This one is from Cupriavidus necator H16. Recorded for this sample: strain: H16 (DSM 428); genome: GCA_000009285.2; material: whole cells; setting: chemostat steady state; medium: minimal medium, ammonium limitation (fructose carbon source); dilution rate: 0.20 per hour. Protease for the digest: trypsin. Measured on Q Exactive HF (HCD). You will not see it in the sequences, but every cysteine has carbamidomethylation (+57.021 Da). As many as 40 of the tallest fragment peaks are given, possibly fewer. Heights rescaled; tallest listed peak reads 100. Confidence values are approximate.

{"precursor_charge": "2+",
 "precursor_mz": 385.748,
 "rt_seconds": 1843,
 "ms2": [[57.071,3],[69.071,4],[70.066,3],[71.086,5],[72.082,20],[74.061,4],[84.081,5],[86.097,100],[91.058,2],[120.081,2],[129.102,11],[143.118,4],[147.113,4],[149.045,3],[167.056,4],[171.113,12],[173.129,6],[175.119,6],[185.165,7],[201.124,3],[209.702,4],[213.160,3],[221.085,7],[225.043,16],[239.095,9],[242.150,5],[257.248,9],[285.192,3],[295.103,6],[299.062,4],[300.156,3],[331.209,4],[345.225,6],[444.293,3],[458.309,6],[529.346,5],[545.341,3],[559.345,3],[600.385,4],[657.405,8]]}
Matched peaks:
86.097: imm(L/I)
143.118: a2
171.113: b2
175.119: y1
242.150: b3
529.346: y4
600.385: y5
Match: GLALLQR
Probability: 40%
Not ruled out: VAAQLIR 20%; anything else 40%
Another sequence also explains some of the peaks.
Measured neutral mass: 769.481 Da